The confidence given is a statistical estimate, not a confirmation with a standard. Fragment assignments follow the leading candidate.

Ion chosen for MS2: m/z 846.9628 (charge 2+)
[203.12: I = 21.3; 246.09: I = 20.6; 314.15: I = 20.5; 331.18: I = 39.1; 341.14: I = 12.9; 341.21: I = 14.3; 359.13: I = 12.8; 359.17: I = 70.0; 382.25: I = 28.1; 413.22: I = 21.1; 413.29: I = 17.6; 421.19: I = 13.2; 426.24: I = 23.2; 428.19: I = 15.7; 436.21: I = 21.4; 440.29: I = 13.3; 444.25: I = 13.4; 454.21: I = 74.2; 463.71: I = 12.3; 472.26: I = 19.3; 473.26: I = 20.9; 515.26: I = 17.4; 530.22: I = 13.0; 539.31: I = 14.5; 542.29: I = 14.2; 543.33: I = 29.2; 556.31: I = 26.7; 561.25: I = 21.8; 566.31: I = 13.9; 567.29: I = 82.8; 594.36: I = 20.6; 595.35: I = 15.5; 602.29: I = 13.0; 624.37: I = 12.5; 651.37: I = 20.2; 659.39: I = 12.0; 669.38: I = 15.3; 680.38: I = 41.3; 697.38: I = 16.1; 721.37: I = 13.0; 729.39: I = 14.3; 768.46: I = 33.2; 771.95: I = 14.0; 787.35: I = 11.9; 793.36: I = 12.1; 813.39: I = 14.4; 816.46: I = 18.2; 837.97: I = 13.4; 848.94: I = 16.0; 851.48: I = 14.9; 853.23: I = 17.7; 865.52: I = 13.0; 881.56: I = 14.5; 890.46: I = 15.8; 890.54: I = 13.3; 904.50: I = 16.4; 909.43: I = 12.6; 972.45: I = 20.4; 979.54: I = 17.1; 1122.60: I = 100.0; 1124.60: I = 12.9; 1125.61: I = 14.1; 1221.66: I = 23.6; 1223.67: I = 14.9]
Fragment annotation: {"454.21": "y3", "567.29": "y4", "680.38": "y5", "1122.60": "y11", "1221.66": "y12", "246.09": "b3", "359.17": "b4", "472.26": "b5", "904.50": "y8-NH3", "331.18": "a4", "837.97": "p-H2O²⁺"}
Sequence: MGGLLVGSGAGLLIFC(+57.02)K, good
Molecular formula: C76H129N19O20S2; Error: +0.5 ppm; Protein match: Cilia- and flagella-associated protein 52 (Cfap52, Q5F201); Position in protein: 261-277; Organism: Mus musculus; Observed mass: 1691.911 Da; Stretches of unproven order: M1-G3, G7-L12, F15-K17

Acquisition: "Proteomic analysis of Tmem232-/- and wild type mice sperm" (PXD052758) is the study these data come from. The sample was sourced from Mus musculus. Sample conditions: material: sperm from caudal epididymis; time: 8 weeks old; multiplexed genotypes: Tmem232 knockout and wild type. The peptides come from proteins digested with trypsin. Tandem mass spectra were obtained on timsTOF Pro. Fragment peaks have been charge-reduced to 1+ wherever their charge could be determined.